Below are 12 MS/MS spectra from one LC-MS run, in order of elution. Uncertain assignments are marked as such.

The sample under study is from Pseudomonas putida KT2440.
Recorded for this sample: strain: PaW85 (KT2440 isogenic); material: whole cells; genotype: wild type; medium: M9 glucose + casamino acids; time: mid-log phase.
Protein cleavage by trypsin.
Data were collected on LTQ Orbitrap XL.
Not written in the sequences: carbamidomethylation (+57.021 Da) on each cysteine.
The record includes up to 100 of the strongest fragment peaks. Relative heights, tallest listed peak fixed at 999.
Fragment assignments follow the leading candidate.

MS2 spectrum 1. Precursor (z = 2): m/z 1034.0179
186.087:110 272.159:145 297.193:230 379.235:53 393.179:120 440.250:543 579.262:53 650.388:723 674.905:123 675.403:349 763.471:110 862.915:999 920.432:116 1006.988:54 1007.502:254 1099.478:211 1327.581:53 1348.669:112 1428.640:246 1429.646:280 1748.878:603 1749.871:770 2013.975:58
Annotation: 393.179: y3; 579.262: y4; 1099.478: y9; 1327.581: y11; 1428.640: y12; 862.915: y15^2+; 920.432: y16^2+; 297.193: internal-PAK; 1429.646: y12 iso1
Peptide call: ILDPAKTEVAFNSTWMDK selected as M+1 (prob. 0.90)
From protein: Tyrosine--tRNA ligase (tyrS, Q88QQ2)

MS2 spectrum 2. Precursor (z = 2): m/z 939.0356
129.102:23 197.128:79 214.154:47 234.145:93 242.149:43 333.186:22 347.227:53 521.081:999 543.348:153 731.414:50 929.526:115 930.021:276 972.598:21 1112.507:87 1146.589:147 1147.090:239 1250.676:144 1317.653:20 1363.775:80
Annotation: 234.145: y2; 347.227: y3; 543.348: y5; 731.414: y7; 972.598: y9; 1250.676: y11; 1363.775: y12; 242.149: b2; 129.102: y1-H2O; 214.154: a2; 929.526: precursor-H2O^2+; 930.021: precursor-NH3^2+
Peptide call: QLGTILYDKLGMPVLSK selected as M+1 (prob. 0.99)
From protein: DNA polymerase I (polA, Q88RK6)

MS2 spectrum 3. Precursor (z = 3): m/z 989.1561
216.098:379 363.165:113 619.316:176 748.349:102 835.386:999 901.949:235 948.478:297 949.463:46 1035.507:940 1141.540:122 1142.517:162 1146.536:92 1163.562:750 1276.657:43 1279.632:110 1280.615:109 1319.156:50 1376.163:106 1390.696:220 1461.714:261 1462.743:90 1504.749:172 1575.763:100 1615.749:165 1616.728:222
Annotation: 619.316: y6; 748.349: y7; 835.386: y8; 948.478: y9; 1035.507: y10; 1163.562: y11; 1276.657: y12; 1390.696: y13; 1461.714: y14; 1141.540: y21^2+; 1319.156: y25^2+; 216.098: b2; 1504.749: b14; 1575.763: b15; 901.949: b17^2+; 1146.536: y11-NH3
Peptide call: SQLGAVQN(+0.98)RFDSTVANLQSISENSTAAR (prob. 0.70); alternatively SQLGAVQ(+0.98)NRFDSTVANLQSISENSTAAR (prob. 0.10)
The doubt is over which residue is modified.

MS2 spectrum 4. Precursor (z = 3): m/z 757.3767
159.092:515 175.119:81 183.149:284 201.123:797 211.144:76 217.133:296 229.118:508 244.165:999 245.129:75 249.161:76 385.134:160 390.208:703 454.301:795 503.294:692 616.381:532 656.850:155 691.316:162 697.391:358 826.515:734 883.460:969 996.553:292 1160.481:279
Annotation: 244.165: y2; 454.301: y4; 697.391: y6; 883.460: y7; 996.553: y8; 691.316: b6; 1160.481: b10; 249.161: a2; 183.149: internal-PL-CO; 211.144: internal-PL; 159.092: imm W
Peptide call: YLGPEMPNEELLWQDPLPK selected as M+1 (prob. 0.85)
From protein: Catalase-peroxidase (katG, Q88GQ0)

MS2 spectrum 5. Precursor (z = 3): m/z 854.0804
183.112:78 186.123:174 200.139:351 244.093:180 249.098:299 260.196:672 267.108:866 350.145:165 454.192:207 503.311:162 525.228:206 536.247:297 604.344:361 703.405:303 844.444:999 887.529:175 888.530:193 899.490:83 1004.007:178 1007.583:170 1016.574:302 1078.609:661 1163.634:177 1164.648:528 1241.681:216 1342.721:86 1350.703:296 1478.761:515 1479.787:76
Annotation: 260.196: y2; 1078.609: y9; 1241.681: y10; 1342.721: y11; 267.108: b2; 249.098: b2-H2O; 350.145: b3-H2O; 536.247: b5-H2O; 244.093: internal-ADG
Peptide call: EHTSVWYADGATYADYLLKDLK selected as M+1 (prob. 0.90)
From protein: Small ribosomal subunit protein uS3 (rpsC, Q88QM9)

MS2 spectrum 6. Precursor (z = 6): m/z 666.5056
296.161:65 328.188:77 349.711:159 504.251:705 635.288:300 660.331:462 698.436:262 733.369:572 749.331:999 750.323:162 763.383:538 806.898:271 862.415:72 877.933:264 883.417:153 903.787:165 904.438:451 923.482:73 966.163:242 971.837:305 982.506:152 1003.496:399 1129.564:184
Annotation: 504.251: y4; 635.288: y5; 749.331: y6; 862.415: y7; 904.438: y16^2+; 971.837: b26^3+
Peptide call: GFTLDRELGSFVLTHENIRVPETTAEFAINMSNQR selected as M+1 (prob. 0.60)

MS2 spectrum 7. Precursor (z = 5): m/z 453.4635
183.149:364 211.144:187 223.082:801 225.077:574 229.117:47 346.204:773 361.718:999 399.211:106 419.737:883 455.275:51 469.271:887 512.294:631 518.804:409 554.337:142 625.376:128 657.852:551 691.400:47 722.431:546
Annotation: 399.211: y3; 512.294: y4; 625.376: y5; 722.431: y6; 361.718: y6^2+; 554.337: b6; 691.400: b7; 346.204: b7^2+; 419.737: b8^2+; 469.271: b9^2+; 518.804: b10^2+; 657.852: b12^2+; 183.149: internal-IP-CO; 211.144: internal-IP; 229.117: internal-DL
Peptide call: RAGVGIHFVVYDLIPLLHSR selected as M+1 (prob. 0.99)
From protein: Mannosyltransferase (PP_1780, Q88LZ6)

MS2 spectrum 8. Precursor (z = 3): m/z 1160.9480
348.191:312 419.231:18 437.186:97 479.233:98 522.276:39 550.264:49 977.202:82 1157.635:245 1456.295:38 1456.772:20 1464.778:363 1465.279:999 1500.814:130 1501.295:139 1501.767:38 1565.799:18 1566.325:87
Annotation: 1157.635: y12; 1464.778: y15; 1565.799: y31^2+; 348.191: b3; 479.233: b4; 550.264: b5; 522.276: y11-NH3^2+; 1456.295: y29-NH3^2+
Peptide call: AYIMAPGSSVDVLLRPDDIVHAPGSALMANIVGK selected as M+3 (prob. 0.60)

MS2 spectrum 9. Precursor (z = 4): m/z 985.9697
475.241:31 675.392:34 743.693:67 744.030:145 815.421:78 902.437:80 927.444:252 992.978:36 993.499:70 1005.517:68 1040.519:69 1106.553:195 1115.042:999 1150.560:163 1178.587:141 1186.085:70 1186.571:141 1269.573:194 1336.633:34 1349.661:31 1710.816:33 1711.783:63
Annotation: 475.241: y3; 815.421: y6; 902.437: y7; 1178.587: y9; 992.978: y17^2+; 1115.042: y19^2+; 743.693: y19^3+; 1150.560: y20^2+; 1186.085: y21^2+; 927.444: b9; 1040.519: b10; 1269.573: b13; 1710.816: b18; 744.030: y19^3+ iso1
Peptide call: GHGFSAQELLGGDPAMAAPFMGGEFATIYLSPKDYHR selected as M+2 (prob. 0.90)
From protein: Phosphatidylserine decarboxylase proenzyme (psd, Q88DB9)

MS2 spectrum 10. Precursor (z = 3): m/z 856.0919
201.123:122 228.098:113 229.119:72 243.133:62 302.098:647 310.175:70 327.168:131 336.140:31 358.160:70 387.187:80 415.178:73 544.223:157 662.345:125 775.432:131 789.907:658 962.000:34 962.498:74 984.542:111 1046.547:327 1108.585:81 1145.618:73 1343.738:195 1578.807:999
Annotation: 310.175: y2; 1108.585: y9; 1578.807: y13; 789.907: y13^2+; 302.098: b3; 415.178: b4; 544.223: b5; 387.187: a4; 201.123: internal-TV; 229.119: internal-DL; 243.133: internal-LE; 358.160: internal-DLE
Peptide call: ADDLEVGSTVPEMIEADLKLEYK selected as M+1 (prob. 0.90)

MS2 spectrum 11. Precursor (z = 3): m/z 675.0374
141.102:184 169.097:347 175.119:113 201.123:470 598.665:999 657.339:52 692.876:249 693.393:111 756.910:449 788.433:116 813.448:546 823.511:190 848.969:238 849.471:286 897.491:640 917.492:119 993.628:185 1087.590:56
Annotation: 175.119: y1; 692.876: y12^2+; 756.910: y13^2+; 813.448: y14^2+; 848.969: y15^2+; 897.491: y16^2+; 598.665: y16^3+; 201.123: a2; 141.102: internal-PA-CO; 169.097: internal-PA; 849.471: y15^2+ iso1
Peptide call: DLPALQEQVEAIIAEARR selected as M+1 (prob. 0.90)
From protein: Regulatory protease (pmbA, Q88PA8)

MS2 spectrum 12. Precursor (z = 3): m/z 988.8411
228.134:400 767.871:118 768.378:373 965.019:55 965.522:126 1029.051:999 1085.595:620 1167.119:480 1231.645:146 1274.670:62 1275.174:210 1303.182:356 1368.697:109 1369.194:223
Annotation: 965.019: y17^2+; 1029.051: y19^2+; 1085.595: y20^2+; 1167.119: y21^2+; 1274.670: y23^2+; 1303.182: y24^2+; 1368.697: y25^2+; 228.134: b2; 965.522: y17^2+ iso1; 1275.174: y23^2+ iso1; 1369.194: y25^2+ iso1
Peptide call: LNMGSQYLGAFTVGDQLLWGAAEPLRR selected as M+1 (prob. 0.55); alternatively LNMGSQ(+0.98)YLGAFTVGDQLLWGAAEPLRR (prob. 0.15); alternatively LNMGSQ(+0.98)YIGAFTVGDQLLWGAAEPLRR (prob. 0.15)